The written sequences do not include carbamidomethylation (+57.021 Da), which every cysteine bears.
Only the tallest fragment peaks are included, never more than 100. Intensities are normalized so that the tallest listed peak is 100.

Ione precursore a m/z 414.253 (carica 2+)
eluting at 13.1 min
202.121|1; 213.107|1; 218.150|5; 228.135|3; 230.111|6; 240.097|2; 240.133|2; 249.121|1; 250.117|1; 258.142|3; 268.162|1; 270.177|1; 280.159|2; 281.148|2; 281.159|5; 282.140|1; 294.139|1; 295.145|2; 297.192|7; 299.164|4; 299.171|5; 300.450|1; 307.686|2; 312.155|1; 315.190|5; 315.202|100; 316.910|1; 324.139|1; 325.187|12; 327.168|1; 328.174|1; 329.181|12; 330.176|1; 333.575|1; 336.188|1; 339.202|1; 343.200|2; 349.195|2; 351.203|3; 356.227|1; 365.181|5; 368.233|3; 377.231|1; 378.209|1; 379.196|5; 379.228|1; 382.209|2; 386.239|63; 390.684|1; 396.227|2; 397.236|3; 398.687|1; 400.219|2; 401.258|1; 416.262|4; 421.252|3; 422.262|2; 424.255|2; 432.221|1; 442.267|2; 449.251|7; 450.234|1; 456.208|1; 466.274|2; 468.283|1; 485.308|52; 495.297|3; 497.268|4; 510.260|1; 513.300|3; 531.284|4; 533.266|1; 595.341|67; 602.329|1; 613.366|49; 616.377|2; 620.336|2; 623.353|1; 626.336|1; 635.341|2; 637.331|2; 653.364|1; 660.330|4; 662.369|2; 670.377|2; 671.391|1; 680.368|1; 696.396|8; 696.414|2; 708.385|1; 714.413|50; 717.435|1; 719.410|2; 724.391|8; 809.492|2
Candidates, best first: {"LTQVAPAK": 0.99}
Monoisotopic mass: 826.4913 Da
Intensity explained: 65%
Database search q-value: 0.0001
Precursor neutral mass: 826.491 Da
Order taken from the database: A7-K8
What each peak is: 218.150 = y(2)+, 228.135 = internal-QV, 230.111 = internal-TQ, 240.133 = internal-APA, 297.192 = y(3)-H2O+, 299.171 = internal-QVA, 315.202 = y(3)+, 325.187 = b(3)-H2O+, 329.181 = internal-TQV, 339.202 = internal-VAPA, 343.200 = b(3)+, 349.195 = y(7)-NH3++, 386.239 = y(4)+, 400.219 = internal-TQVA, 424.255 = b(4)-H2O+, 442.267 = b(4)+, 468.283 = y(5)-NH3+, 485.308 = y(5)+, 495.297 = b(5)-H2O+, 513.300 = b(5)+, 613.366 = y(6)+, 696.396 = y(7)-H2O+, 714.413 = y(7)+

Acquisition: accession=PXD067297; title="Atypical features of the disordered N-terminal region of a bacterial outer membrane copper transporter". Source organism: Caulobacter vibrioides NA1000. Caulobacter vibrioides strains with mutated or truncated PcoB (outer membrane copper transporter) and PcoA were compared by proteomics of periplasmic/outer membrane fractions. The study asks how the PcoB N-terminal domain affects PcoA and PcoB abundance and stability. The sample: strain: NA1000; medium: PYE. Proteolysis was carried out with trypsin. Spectra were acquired on timsTOF Pro.